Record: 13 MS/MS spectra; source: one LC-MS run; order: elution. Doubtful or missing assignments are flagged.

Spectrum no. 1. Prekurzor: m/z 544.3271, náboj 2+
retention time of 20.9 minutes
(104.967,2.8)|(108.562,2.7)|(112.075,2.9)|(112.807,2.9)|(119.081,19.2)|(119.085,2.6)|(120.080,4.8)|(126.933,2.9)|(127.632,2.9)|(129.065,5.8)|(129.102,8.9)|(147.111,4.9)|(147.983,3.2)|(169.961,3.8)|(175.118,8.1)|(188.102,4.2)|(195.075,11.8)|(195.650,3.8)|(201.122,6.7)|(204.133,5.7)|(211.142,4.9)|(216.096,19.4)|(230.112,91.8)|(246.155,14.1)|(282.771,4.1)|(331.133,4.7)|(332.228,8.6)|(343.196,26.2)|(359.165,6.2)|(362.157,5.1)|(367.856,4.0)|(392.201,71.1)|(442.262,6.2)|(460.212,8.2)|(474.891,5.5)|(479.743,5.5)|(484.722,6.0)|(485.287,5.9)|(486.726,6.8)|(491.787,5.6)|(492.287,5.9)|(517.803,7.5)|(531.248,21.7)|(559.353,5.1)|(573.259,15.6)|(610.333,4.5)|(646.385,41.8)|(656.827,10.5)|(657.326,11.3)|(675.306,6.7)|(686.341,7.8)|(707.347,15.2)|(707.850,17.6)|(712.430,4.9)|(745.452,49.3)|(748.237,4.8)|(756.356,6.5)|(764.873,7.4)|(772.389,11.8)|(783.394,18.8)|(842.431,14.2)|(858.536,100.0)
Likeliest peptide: TQLVSNLK[+57.0215]K
Confidence: favoured, 75%
Precursor neutral mass: 1086.640 Da
Labelled peaks: 129.10 = y1-H2O, 147.11 = y1, 230.11 = b2, 332.23 = y2, 343.20 = b3, 442.26 = b4, 485.29 = y8-NH3 2+, 559.35 = y4, 646.39 = y5, 745.45 = y6, 858.54 = y7

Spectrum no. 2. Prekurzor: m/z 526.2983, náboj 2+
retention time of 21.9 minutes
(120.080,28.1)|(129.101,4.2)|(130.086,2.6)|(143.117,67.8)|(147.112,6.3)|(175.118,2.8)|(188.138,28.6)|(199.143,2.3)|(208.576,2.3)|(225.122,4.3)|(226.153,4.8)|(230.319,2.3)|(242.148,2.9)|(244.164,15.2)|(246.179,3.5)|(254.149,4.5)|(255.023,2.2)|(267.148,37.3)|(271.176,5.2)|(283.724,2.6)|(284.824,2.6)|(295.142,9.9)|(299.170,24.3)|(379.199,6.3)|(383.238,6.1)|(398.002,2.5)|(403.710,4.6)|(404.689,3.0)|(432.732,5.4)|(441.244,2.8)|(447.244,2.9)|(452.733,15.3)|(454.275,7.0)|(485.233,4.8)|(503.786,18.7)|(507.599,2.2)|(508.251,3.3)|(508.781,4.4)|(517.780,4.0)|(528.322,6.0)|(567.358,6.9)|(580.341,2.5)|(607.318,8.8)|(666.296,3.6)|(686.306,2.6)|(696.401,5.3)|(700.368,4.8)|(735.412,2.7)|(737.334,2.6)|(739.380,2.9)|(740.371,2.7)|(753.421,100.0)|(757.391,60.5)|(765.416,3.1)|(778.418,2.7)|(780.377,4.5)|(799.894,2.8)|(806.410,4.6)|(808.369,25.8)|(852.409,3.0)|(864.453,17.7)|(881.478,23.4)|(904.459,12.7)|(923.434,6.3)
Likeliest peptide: [+57.0215]-LQGEIAHVK
Confidence: probable, 85%
Modified residues: carbamidomethylation on the N-terminus
Precursor neutral mass: 1050.582 Da
Order taken from the database: none
Labelled peaks: 129.10 = y1-H2O, 130.09 = y1-NH3, 143.12 = a1, 147.11 = y1, 246.18 = y2, 271.18 = a2, 299.17 = b2, 383.24 = y3, 403.71 = b7 2+, 432.73 = y8-NH3 2+, 441.24 = y8 2+, 454.28 = y4, 485.23 = b4, 517.78 = parent-NH3 2+, 567.36 = y5, 696.40 = y6, 735.41 = y7-H2O, 753.42 = y7, 778.42 = a7, 806.41 = b7, 864.45 = y8-NH3, 881.48 = y8

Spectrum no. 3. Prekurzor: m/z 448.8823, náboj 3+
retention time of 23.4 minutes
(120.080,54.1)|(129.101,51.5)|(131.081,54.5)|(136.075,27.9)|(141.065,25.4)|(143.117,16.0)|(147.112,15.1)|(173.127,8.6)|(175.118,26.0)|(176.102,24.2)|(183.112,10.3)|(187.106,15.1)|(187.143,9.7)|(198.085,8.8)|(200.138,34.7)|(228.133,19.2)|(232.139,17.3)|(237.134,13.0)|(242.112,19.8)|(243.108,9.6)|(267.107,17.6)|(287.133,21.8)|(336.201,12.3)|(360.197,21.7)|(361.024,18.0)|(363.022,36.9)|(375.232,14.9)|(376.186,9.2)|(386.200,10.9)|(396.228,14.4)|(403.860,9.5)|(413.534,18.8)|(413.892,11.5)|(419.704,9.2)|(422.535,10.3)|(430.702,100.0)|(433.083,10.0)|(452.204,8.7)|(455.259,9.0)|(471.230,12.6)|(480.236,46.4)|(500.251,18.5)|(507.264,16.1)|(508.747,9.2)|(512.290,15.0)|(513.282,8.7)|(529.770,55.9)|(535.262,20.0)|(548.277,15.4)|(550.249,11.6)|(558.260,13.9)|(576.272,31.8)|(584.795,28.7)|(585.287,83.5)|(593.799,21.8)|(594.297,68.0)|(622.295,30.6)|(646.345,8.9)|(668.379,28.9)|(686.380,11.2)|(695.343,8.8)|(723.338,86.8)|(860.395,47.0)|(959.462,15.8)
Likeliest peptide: [+57.0215]-RSTSSFSC[+57.0215]LSR
Confidence: uncertain, 45%
Precursor neutral mass: 1343.625 Da
Labelled peaks: 120.08 = imm. F, 175.12 = y1, 375.23 = y3, 471.23 = b4-H2O, 535.26 = y4, 548.28 = a5, 558.26 = b5-H2O, 576.27 = b5, 622.30 = y5, 695.34 = a6, 723.34 = b6

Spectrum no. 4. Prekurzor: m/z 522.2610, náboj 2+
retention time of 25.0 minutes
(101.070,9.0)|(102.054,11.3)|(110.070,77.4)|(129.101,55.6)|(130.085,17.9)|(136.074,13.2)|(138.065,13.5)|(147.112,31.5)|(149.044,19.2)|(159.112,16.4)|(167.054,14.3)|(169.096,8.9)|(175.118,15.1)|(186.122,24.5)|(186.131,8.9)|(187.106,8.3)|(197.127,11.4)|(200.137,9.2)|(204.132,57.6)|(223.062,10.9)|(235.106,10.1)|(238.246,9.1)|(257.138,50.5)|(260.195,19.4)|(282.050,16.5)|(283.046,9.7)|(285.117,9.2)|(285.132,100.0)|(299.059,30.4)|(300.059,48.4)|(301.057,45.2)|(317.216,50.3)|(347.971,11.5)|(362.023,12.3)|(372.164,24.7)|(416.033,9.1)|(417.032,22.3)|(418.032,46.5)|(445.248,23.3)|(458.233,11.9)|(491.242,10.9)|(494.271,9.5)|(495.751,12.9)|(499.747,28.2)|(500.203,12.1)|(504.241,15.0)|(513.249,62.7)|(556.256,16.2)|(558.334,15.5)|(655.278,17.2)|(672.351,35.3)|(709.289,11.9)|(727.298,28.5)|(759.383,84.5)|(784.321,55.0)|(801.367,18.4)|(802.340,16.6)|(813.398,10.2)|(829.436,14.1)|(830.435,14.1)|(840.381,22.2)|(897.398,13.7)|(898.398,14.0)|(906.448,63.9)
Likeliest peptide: HFSPEELK[+57.0215]
Confidence: outside chance, 35%
Alternative assignments: HFSPE[+57.0215]ELK [outside chance, 35%]
The doubt is over which residue is modified.
Precursor neutral mass: 1042.507 Da
Labelled peaks under the best match: 102.05 = imm. E, 110.07 = imm. H, 186.12 = y1-H2O, 187.11 = y1-NH3, 204.13 = y1, 235.11 = int(FS), 257.14 = a2, 285.13 = b2, 317.22 = y2, 372.16 = b3, 513.25 = parent-H2O 2+, 672.35 = y5, 709.29 = b6-H2O, 727.30 = b6, 759.38 = y6, 840.38 = b7, 906.45 = y7

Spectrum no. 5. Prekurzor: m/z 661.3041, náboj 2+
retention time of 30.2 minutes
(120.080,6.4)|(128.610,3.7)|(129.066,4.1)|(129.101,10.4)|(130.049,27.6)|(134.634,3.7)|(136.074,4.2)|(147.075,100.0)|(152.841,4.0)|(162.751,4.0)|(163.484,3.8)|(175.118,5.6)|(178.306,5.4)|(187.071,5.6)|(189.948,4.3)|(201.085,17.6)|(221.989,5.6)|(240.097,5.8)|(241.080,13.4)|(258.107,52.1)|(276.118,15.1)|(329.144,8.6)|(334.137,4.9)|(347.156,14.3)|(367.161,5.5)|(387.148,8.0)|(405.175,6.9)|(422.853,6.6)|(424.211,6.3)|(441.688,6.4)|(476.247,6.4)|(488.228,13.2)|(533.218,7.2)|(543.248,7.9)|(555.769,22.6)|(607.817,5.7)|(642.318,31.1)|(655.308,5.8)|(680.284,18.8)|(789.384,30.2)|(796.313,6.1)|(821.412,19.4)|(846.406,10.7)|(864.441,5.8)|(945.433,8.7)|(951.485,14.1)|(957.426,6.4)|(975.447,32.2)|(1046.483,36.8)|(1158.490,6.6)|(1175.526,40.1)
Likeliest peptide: KQND[+57.0215]VFGEAEQ
Confidence: uncertain, 55%
Alternative assignments: [+57.0215]-KQNDVFGEAEQ [outside chance, 15%]; K[+57.0215]QNDVFGEAEQ [outside chance, 5%]
The doubt is over which residue is modified.
Precursor neutral mass: 1320.594 Da
Labelled peaks under the best match: 120.08 = imm. F, 129.07 = y1-H2O, 130.05 = y1-NH3, 147.08 = y1, 187.07 = int(GE), 201.09 = int(EA), 258.11 = y2-H2O, 276.12 = y2, 329.14 = y3-H2O, 334.14 = int(FGE), 347.16 = y3, 387.15 = int(GEAE), 405.18 = int(FGEA), 488.23 = b8 2+, 533.22 = y5, 543.25 = b4, 642.32 = b5, 680.28 = y6, 789.38 = b6, 846.41 = b7, 975.45 = b8, 1046.48 = b9, 1158.49 = b10-NH3, 1175.53 = b10

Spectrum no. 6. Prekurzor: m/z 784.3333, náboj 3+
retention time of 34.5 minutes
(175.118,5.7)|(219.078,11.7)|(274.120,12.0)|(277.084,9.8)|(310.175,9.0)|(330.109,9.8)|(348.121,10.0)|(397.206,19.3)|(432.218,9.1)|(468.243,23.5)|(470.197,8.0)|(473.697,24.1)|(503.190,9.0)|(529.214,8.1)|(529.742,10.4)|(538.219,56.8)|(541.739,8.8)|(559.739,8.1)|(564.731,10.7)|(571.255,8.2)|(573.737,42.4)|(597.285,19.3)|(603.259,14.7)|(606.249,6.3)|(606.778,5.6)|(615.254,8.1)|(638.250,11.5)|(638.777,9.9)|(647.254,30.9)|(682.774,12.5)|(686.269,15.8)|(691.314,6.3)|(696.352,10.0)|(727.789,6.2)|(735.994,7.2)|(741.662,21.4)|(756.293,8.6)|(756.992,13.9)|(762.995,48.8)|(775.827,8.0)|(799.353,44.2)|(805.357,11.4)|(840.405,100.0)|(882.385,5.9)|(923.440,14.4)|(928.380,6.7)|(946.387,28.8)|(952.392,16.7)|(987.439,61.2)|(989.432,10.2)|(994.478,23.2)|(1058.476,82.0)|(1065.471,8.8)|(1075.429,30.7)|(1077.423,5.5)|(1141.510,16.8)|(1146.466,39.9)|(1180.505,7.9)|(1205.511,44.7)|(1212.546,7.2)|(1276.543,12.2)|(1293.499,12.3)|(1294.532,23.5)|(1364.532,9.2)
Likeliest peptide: ASSHSTDLM[+15.9949]EAMAM[+31.9898]GSVEASYK
Confidence: favoured, 80%
Alternative assignments: ASSHSTDLM[+15.9949]EAM[+31.9898]AMGSVEASYK [outside chance, 10%]
The doubt is over which residue is modified.
Precursor neutral mass: 2349.978 Da
Labelled peaks under the best match: 274.12 = int(AMA), 277.08 = int(M[+15.9949]E), 310.18 = y2, 330.11 = int(M[+15.9949]EA-H2O), 348.12 = int(M[+15.9949]EA), 397.21 = y3, 468.24 = y4, 470.20 = b5, 473.70 = b9 2+, 529.21 = b10-H2O 2+, 538.22 = b10 2+, 564.73 = b11-H2O 2+, 573.74 = b11 2+, 597.29 = y5, 603.26 = y11 2+, 638.78 = y12 2+, 686.27 = b7, 696.35 = y6, 756.29 = b14 2+, 763.00 = parent-CH4SO 3+, 799.35 = b8, 840.41 = y8, 882.39 = b9-CH4SO, 928.38 = b9-H2O, 946.39 = b9, 1075.43 = b10, 1146.47 = b11, 1205.51 = y11, 1276.54 = y12

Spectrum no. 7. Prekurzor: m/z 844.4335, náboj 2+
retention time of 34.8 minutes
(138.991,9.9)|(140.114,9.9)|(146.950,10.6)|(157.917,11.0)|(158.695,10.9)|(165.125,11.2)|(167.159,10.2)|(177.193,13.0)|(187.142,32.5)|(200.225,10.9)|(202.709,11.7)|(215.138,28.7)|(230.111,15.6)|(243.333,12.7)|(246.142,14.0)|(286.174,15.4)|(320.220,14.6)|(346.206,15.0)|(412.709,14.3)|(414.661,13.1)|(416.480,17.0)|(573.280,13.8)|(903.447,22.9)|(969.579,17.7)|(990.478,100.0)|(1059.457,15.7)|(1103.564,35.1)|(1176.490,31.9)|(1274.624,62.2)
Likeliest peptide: TIAQGNLSNTD[+57.0215]VQAAK
Confidence: outside chance, 15%
Alternative assignments: TIAQGNLSNTDVQAAK[+57.0215] [outside chance, 10%]
The doubt is over which residue is modified.
Precursor neutral mass: 1686.852 Da
Labelled peaks under the best match: 187.14 = a2, 215.14 = b2, 286.17 = b3, 903.45 = y8, 990.48 = y9, 1103.56 = y10, 1274.62 = y12

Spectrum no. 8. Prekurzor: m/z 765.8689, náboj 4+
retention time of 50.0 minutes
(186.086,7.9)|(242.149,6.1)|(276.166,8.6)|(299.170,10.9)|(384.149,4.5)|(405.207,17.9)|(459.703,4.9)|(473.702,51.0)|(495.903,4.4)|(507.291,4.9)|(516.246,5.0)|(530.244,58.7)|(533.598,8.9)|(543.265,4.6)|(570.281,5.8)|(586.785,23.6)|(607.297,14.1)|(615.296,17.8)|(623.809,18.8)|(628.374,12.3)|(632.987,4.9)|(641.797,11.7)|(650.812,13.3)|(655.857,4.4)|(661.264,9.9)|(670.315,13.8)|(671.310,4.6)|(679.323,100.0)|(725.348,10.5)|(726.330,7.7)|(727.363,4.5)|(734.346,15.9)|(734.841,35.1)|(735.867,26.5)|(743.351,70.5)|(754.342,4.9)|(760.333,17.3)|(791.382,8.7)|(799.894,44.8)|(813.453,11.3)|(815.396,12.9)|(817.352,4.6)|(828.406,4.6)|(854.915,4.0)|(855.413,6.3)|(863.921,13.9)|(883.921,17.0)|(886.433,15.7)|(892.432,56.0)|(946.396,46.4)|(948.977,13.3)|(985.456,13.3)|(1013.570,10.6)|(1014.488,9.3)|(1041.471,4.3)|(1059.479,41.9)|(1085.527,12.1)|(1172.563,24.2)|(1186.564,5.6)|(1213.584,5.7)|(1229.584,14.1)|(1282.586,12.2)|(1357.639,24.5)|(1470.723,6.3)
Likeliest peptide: not identified
Precursor neutral mass: 3059.446 Da

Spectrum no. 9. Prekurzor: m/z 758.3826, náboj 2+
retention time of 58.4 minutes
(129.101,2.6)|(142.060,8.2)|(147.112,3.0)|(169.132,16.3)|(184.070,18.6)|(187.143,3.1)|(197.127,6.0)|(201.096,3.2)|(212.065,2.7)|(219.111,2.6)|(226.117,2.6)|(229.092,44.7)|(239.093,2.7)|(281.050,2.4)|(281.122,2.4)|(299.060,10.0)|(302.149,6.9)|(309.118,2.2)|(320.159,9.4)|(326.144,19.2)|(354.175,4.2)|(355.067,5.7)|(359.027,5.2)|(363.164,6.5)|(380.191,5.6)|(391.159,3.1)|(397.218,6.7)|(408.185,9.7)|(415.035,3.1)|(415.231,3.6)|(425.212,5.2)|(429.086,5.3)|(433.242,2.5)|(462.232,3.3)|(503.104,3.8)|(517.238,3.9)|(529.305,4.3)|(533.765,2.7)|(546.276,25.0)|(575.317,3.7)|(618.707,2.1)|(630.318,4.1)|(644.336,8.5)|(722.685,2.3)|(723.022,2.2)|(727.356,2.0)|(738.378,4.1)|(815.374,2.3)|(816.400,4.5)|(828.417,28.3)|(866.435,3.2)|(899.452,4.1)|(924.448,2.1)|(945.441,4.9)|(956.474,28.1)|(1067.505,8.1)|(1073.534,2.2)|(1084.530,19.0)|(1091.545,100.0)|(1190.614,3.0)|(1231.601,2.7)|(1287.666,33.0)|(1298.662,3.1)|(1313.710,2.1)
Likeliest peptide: [+57.0215]-GNPVPQQYLWEK
Confidence: favoured, 65%
Precursor neutral mass: 1514.751 Da
Labelled peaks: 129.10 = y1-H2O, 147.11 = y1, 169.13 = int(PV-CO), 197.13 = int(PV), 201.10 = a2, 212.07 = b2-NH3, 226.12 = int(PQ), 229.09 = b2, 309.12 = b3-NH3, 326.14 = b3, 354.18 = int(PQQ), 397.22 = a4, 408.19 = b4-NH3, 425.21 = b4, 462.23 = y3, 517.24 = int(PQQY), 546.28 = y8 2+, 575.32 = y4, 630.32 = int(PQQYL), 644.34 = y10 2+, 738.38 = y5, 816.40 = int(PQQYLW), 866.44 = y6, 1073.53 = y8-H2O, 1091.55 = y8, 1190.61 = y9, 1287.67 = y10

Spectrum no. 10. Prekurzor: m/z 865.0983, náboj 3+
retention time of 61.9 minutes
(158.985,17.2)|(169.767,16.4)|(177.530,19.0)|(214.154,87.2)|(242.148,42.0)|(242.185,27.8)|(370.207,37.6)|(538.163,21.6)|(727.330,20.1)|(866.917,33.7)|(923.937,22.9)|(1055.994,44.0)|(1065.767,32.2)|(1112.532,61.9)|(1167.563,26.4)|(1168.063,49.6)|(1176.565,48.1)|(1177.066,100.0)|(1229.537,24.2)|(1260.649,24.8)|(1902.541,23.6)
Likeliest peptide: [+57.0215]-AIQLTYNPDESSKPNM[+15.9949]IDAATLK
Confidence: outside chance, 30%
Precursor neutral mass: 2592.273 Da
Labelled peaks: 214.15 = a2, 242.15 = b2, 242.19 = y2-H2O, 370.21 = b3, 866.92 = y16 2+, 923.94 = y17 2+, 1055.99 = y19 2+, 1112.53 = y20 2+, 1168.06 = y21-NH3 2+, 1176.57 = y21 2+, 1177.07 = y21 2+ iso1

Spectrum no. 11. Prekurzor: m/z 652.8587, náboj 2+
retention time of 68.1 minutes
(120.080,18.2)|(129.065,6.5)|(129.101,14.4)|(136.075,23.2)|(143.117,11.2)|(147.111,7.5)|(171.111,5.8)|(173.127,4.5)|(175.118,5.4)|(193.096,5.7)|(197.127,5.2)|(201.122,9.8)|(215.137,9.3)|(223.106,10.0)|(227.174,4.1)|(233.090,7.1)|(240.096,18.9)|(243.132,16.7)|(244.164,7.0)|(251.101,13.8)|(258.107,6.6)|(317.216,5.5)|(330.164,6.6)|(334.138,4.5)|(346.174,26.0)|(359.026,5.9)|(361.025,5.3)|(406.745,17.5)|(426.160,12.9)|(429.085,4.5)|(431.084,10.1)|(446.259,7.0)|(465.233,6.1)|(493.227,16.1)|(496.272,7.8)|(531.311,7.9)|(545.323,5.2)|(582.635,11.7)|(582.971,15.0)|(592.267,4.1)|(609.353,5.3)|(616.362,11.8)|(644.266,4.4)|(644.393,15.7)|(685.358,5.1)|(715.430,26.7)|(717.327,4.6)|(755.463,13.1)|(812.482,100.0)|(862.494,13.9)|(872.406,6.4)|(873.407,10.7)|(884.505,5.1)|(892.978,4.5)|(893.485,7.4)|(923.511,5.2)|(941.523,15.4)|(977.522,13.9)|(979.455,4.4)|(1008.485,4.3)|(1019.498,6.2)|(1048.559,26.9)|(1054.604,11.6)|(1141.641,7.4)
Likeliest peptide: YSLEPVAVE[+57.0215]LK
Confidence: uncertain, 45%
Precursor neutral mass: 1303.703 Da
Labelled peaks: 129.10 = y1-H2O, 136.08 = imm. Y, 143.12 = int(VA-CO), 147.11 = y1, 171.11 = int(VA), 173.13 = int(SL-CO), 197.13 = int(PV), 201.12 = int(SL), 215.14 = int(LE-CO), 223.11 = a2, 233.09 = b2-H2O, 243.13 = int(LE), 251.10 = b2, 330.16 = int(SLE), 346.17 = b3-H2O, 406.75 = y7 2+, 446.26 = y3, 465.23 = a4, 493.23 = b4, 545.32 = y4, 616.36 = y5, 715.43 = y6, 812.48 = y7, 923.51 = y8-H2O, 941.52 = y8, 1054.60 = y9, 1141.64 = y10

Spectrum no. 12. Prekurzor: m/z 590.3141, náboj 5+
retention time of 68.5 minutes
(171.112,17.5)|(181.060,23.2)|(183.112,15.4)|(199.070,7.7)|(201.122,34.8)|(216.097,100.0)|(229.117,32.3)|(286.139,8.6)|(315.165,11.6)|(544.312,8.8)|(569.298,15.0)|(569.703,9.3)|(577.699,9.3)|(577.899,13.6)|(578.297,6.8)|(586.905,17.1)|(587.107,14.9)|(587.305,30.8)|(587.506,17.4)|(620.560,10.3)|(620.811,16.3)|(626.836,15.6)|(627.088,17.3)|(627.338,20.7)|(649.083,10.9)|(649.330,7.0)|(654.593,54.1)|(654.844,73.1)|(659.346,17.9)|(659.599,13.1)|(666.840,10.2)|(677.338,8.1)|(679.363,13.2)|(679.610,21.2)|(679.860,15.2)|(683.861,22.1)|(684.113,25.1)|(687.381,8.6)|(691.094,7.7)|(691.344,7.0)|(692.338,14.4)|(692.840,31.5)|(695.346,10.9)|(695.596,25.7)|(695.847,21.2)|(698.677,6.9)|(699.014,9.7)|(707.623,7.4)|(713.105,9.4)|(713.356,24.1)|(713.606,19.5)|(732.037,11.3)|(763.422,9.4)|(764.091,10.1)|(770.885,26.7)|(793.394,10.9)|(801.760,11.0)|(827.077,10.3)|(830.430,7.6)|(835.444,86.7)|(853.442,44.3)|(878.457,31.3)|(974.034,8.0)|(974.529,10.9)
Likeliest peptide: SQVETDDLILKPGVVH[+57.0215]VIDVDRGEEK
Confidence: outside chance, 15%
Alternative assignments: SQVETDDLILKPGVVHVIDVDRGE[+57.0215]EK [outside chance, 5%]; SQVETDDLILKPGVVHVIDVD[+57.0215]RGEEK [outside chance, 5%]
The doubt is over which residue is modified.
Precursor neutral mass: 2946.534 Da
Labelled peaks under the best match: 199.07 = b2-NH3, 216.10 = b2, 315.17 = b3, 569.30 = y15 3+, 586.91 = parent-NH3 5+, 587.11 = parent-NH3 5+ iso1, 587.31 = parent-NH3 5+ iso2, 587.51 = parent-NH3 5+ iso3, 677.34 = y11 2+, 687.38 = y18 3+, 763.42 = y20 3+, 801.76 = y21 3+, 835.44 = y22 3+, 853.44 = y15 2+, 878.46 = y23 3+, 974.03 = y17 2+, 974.53 = y17 2+ iso1

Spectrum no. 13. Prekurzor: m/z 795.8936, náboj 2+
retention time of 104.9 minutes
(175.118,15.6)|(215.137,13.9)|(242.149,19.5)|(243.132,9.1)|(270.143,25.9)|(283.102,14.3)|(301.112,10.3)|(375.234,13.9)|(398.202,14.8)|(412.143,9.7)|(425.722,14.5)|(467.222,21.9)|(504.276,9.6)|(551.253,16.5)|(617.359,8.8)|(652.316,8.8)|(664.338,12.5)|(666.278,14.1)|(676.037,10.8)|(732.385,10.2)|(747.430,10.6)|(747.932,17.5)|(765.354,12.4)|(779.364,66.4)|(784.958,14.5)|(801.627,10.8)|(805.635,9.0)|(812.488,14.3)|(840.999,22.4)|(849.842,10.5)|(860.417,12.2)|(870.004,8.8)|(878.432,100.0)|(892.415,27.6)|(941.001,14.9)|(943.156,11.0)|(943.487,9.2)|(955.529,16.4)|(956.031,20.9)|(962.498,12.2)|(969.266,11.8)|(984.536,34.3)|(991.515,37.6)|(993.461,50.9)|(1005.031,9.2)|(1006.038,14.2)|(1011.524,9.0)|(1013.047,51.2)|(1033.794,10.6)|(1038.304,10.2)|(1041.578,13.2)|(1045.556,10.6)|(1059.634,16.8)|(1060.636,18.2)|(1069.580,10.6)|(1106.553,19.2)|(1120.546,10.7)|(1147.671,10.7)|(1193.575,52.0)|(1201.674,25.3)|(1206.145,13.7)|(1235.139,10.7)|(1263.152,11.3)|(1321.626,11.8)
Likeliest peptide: [+27.9949]-QLQSLTC[+57.0215]DLESLR
Confidence: probable, 90%
Modified residues: formylation on the N-terminus and carbamidomethylation on C7
Precursor neutral mass: 1589.773 Da
Order taken from the database: Q1-L2, S11-L12
Labelled peaks: 175.12 = y1, 242.15 = a2, 270.14 = b2, 375.23 = y3, 398.20 = b3, 467.22 = b4-H2O, 504.28 = y4, 617.36 = y5, 652.32 = y11-H2O 2+, 732.39 = y6, 892.42 = y7, 993.46 = y8, 1106.55 = y9, 1193.58 = y10, 1321.63 = y11

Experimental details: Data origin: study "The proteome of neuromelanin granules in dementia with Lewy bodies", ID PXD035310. In terms of species, the sample is from Homo sapiens. The digest was prepared with trypsin. How were the spectra acquired? On Orbitrap Fusion Lumos, using HCD.